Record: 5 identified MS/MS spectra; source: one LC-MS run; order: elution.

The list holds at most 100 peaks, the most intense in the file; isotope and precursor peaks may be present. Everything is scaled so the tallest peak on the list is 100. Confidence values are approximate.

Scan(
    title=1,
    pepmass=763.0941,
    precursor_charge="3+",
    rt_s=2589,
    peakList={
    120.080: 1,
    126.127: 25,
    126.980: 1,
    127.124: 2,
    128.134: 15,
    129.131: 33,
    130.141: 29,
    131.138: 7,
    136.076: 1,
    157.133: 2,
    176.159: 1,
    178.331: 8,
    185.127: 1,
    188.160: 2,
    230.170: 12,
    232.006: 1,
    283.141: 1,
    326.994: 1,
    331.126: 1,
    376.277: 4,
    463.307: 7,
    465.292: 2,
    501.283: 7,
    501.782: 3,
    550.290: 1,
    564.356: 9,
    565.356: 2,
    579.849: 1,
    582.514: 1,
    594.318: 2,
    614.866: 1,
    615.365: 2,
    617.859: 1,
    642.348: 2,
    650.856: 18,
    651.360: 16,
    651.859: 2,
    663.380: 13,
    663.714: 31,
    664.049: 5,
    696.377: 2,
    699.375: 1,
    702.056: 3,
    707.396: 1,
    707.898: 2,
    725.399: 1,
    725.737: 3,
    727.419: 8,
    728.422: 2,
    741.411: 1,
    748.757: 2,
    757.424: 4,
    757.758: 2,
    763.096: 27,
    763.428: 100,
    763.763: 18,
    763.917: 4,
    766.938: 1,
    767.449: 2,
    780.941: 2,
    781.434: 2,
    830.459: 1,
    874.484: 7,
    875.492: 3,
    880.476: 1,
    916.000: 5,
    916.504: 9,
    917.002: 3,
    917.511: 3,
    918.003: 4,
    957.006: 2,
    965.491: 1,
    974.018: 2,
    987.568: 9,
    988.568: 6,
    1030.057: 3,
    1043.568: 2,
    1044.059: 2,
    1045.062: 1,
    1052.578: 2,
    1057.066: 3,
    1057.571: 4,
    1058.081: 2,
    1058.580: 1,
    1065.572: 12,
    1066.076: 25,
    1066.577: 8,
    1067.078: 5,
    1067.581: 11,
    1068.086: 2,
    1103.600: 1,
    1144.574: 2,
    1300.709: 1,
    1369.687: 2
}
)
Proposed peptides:
1. IADGSVK(tmt)REDIFYTSK(tmt) (probable)
Mods: a TMT 6/10/11-plex tag on K7 and a TMT 6/10/11-plex tag on K16
Calculated mass: 2286.2625 Da
Intensity explained: 46%
Observed mass: 2286.260 Da
Residues the ladder does not order: G4-D10
Explained peaks:
376.277: y1
463.307: y2
564.356: y3
727.419: y4
874.484: y5
987.568: y6
663.380: y13^3
725.399: y15^3
185.127: b2
1300.709: b10
650.856: b10^2
707.396: b11^2
780.941: b12^2
1043.568: y14-NH3^2
642.348: b10-NH3^2
157.133: a2
757.424: precursor-NH3^3
763.096: precursor^3
331.126: internal ADGS
120.080: Imm-F
136.076: Imm-Y
230.170: cleaved tag
126.127: tag reporter
127.124: tag reporter
128.134: tag reporter
129.131: tag reporter
130.141: tag reporter
131.138: tag reporter
565.356: y3 13C
651.360: b10^2 13C
651.859: b10^2 13C2
707.898: b11^2 13C
725.737: y15^3 13C
728.422: y4 13C
757.758: precursor-NH3^3 13C
875.492: y5 13C
988.568: y6 13C

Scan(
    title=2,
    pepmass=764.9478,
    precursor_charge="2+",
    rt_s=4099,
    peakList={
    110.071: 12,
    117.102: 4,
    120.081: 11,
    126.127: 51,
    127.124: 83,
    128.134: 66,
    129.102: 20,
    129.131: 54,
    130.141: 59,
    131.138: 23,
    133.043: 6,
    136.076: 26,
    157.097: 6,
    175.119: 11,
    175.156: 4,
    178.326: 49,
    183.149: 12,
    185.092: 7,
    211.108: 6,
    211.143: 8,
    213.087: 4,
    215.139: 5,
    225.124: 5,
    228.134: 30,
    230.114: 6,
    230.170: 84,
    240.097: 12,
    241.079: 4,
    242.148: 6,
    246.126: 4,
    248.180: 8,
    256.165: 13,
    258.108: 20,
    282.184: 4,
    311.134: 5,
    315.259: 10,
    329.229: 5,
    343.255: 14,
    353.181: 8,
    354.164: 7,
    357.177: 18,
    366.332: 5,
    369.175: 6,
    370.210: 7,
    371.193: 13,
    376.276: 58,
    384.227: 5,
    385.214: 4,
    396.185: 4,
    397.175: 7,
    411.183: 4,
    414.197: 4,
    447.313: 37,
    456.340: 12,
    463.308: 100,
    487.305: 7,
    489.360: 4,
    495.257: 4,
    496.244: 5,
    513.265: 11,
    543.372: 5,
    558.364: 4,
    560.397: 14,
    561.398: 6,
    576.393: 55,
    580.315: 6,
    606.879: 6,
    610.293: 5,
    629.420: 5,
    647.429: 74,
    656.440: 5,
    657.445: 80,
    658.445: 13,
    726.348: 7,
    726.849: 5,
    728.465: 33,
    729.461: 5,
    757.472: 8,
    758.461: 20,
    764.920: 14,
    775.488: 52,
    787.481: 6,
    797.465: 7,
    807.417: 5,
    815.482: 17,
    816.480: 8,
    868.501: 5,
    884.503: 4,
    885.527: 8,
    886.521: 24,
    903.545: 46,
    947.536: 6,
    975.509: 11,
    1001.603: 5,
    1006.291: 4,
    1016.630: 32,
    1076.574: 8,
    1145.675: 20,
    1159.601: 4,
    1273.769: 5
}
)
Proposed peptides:
1. GVVQELQQAISK(tmt) (secure)
Mods: a TMT 6/10/11-plex tag on K12
Calculated mass: 1527.8823 Da
Intensity explained: 62%
Observed mass: 1527.881 Da
Residues the ladder does not order: G1-V2
Explained peaks:
376.276: y1
463.308: y2
576.393: y3
647.429: y4
775.488: y5
903.545: y6
1016.630: y7
1145.675: y8
157.097: b2
256.165: b3
384.227: b4
513.265: b5
629.420: y4-H2O
757.472: y5-H2O
758.461: y5-NH3
886.521: y6-NH3
495.257: b5-H2O
496.244: b5-NH3
228.134: internal VQ
230.114: internal QE-CO
240.097: internal QE-H2O
242.148: internal LQ
258.108: internal QE
353.181: internal QEL-H2O
357.177: internal VQE
370.210: internal LQQ
371.193: internal QEL
230.170: cleaved tag
126.127: tag reporter
127.124: tag reporter
128.134: tag reporter
129.131: tag reporter
130.141: tag reporter
131.138: tag reporter

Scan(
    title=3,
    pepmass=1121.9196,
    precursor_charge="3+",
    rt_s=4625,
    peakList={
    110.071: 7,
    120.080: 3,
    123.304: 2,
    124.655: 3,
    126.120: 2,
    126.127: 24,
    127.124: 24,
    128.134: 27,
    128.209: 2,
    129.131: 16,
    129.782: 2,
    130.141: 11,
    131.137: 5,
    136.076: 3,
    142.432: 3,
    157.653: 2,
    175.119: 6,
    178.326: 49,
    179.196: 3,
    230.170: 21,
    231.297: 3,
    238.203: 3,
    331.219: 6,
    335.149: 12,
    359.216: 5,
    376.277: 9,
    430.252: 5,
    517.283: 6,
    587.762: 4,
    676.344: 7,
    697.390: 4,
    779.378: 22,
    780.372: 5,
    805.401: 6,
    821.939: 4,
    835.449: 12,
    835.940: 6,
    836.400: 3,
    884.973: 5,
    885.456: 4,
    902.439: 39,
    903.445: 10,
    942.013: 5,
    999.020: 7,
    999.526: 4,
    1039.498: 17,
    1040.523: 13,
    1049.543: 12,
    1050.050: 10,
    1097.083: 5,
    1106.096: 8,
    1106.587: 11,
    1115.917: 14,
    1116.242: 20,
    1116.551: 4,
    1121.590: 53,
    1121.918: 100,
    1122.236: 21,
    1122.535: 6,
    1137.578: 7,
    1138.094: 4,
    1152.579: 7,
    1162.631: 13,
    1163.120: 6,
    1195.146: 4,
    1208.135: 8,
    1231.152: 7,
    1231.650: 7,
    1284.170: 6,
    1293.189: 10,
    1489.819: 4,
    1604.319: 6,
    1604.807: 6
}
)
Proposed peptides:
1. (tmt)-EASFDGISK(tmt)FEVNNTILHPEIVEC(cam)R via the M+1 peak (secure)
Mods: a TMT 6/10/11-plex tag on the N-terminus, a TMT 6/10/11-plex tag on K9 and carbamidomethylation on C24
Calculated mass: 3361.7382 Da
Intensity explained: 72%
Observed mass: 3362.737 Da (M+1 peak)
Residues the ladder does not order: F4-D5, I7-K9, F10-E11, I21-E23
Explained peaks:
175.119: y1
335.149: y2
676.344: y5
805.401: y6
902.439: y7
1039.498: y8
1152.579: y9
359.216: b1
430.252: b2
517.283: b3
779.378: b5
836.400: b6
697.390: b9^2
835.449: b11^2
884.973: b12^2
942.013: b13^2
999.020: b14^2
1049.543: b15^2
1106.096: b16^2
1162.631: b17^2
1231.152: b18^2
1284.170: y20-NH3^2
1040.523: b15-H2O^2
1097.083: b16-H2O^2
331.219: a1
1115.917: precursor-NH3^3
1121.590: precursor^3
110.071: Imm-H
120.080: Imm-F
230.170: cleaved tag
126.120: tag reporter
126.127: tag reporter
127.124: tag reporter
128.134: tag reporter
129.131: tag reporter
130.141: tag reporter
131.137: tag reporter
903.445: y7 13C
999.526: b14^2 13C
1050.050: b15^2 13C
1121.918: precursor^3 13C
1231.650: b18^2 13C

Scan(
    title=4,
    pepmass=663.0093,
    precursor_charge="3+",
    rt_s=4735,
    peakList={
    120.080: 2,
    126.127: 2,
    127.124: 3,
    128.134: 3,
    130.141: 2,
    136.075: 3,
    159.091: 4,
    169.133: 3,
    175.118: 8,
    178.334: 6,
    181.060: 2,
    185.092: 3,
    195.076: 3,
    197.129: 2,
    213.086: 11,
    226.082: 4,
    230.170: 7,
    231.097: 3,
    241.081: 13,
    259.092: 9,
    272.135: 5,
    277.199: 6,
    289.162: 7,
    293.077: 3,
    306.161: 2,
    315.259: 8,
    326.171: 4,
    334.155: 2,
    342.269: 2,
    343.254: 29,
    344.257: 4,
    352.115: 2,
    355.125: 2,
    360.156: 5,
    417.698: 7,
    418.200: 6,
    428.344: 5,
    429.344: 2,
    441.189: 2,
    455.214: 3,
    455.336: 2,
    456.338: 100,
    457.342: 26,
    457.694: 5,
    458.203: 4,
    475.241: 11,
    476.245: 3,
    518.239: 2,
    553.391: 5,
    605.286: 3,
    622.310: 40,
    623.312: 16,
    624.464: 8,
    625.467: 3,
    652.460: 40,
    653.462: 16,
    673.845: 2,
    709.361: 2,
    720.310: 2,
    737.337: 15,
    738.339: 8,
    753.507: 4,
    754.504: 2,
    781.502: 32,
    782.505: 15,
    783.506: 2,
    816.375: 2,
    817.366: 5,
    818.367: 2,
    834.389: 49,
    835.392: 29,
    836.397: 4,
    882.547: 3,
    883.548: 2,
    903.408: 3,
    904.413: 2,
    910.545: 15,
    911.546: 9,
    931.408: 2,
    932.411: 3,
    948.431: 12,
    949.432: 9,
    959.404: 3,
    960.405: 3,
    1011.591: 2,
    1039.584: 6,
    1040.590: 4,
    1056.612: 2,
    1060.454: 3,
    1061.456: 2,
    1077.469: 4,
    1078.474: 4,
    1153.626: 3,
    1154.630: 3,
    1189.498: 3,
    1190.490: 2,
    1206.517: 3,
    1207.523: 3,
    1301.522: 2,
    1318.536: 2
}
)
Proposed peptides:
1. (tmt)-IIPVEEENPDFWNR (secure)
Mods: a TMT 6/10/11-plex tag on the N-terminus
Calculated mass: 1986.0050 Da
Intensity explained: 91%
Observed mass: 1986.006 Da
Residues the ladder does not order: none
Explained peaks:
175.118: y1
289.162: y2
475.241: y3
622.310: y4
737.337: y5
834.389: y6
417.698: y6^2
948.431: y7
1077.469: y8
1206.517: y9
343.254: b1
456.338: b2
553.391: b3
652.460: b4
781.502: b5
910.545: b6
1039.584: b7
1153.626: b8
272.135: y2-NH3
605.286: y4-NH3
720.310: y5-NH3
816.375: y6-H2O
817.366: y6-NH3
931.408: y7-NH3
1060.454: y8-NH3
1189.498: y9-NH3
1318.536: y10-NH3
315.259: a1
428.344: a2
624.464: a4
753.507: a5
882.547: a6
1011.591: a7
169.133: internal PV-CO
185.092: internal PD-CO
197.129: internal PV
213.086: internal PD
231.097: internal EE-CO
241.081: internal EE-H2O
259.092: internal EE
306.161: internal FW-CO
326.171: internal PVE
334.155: internal FW
360.156: internal PDF
455.214: internal PVEE
120.080: Imm-F
159.091: Imm-W
230.170: cleaved tag
126.127: tag reporter
127.124: tag reporter
128.134: tag reporter
130.141: tag reporter
344.257: b1 13C
418.200: y6^2 13C
429.344: a2 13C
457.342: b2 13C
476.245: y3 13C
623.312: y4 13C
625.467: a4 13C
653.462: b4 13C
738.339: y5 13C
754.504: a5 13C
782.505: b5 13C
783.506: b5 13C2
818.367: y6-NH3 13C
835.392: y6 13C
836.397: y6 13C2
883.548: a6 13C
911.546: b6 13C
932.411: y7-NH3 13C
949.432: y7 13C
1040.590: b7 13C
1061.456: y8-NH3 13C
1078.474: y8 13C
1154.630: b8 13C
1207.523: y9 13C

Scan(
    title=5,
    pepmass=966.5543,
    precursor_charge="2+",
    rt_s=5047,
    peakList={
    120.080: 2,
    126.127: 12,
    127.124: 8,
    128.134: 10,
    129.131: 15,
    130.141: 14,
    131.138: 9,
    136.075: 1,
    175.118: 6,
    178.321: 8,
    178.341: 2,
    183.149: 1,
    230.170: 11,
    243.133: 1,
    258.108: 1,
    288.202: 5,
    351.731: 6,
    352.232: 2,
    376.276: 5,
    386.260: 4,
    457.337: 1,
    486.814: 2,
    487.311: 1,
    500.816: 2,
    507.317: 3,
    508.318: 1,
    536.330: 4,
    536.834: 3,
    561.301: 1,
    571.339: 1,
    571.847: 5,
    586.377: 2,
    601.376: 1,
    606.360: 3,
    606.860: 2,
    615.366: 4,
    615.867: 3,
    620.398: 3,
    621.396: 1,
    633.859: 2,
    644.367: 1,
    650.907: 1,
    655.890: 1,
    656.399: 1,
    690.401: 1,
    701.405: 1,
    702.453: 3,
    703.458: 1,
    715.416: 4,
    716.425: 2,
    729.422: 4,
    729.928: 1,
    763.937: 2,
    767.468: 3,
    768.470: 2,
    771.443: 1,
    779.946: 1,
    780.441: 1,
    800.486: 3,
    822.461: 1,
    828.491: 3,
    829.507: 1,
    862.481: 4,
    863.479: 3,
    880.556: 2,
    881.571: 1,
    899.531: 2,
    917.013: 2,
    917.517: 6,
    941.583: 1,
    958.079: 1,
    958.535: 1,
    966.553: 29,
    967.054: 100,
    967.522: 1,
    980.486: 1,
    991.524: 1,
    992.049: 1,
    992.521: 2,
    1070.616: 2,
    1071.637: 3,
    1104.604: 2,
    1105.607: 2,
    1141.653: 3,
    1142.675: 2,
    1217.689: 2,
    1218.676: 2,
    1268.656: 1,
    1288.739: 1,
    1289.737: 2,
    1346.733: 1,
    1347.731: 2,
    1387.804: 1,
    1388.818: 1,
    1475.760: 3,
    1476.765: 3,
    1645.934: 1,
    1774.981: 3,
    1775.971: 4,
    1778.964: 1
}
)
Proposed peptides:
1. VK(tmt)EEIIEAFVQELR (secure)
Mods: a TMT 6/10/11-plex tag on K2
Calculated mass: 1931.0931 Da
Intensity explained: 41%
Observed mass: 1931.094 Da
Residues the ladder does not order: Q11-E12
Explained peaks:
175.118: y1
288.202: y2
644.367: y5
862.481: y7
991.524: y8
1104.604: y9
1217.689: y10
1346.733: y11
1475.760: y12
917.013: y13^2
457.337: b2
586.377: b3
715.416: b4
828.491: b5
941.583: b6
1070.616: b7
1141.653: b8
571.339: b8^2
1288.739: b9
1387.804: b10
966.553: precursor^2
120.080: Imm-F
230.170: cleaved tag
126.127: tag reporter
127.124: tag reporter
128.134: tag reporter
129.131: tag reporter
130.141: tag reporter
131.138: tag reporter
716.425: b4 13C
863.479: y7 13C
992.521: y8 13C
1289.737: b9 13C
1347.731: y11 13C
1388.818: b10 13C
1476.765: y12 13C

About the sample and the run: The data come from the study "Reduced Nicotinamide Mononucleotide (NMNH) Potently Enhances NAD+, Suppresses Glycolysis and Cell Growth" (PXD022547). Sample source (organism): Homo sapiens. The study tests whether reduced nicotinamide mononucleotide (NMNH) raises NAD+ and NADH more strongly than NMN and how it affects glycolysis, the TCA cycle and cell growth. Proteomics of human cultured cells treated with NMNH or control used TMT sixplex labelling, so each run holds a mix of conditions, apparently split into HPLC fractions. Conditions of this sample: material: cultured cells. Protein cleavage by trypsin. The fragmentation method was HCD, and the measurements were made on Orbitrap Fusion Lumos.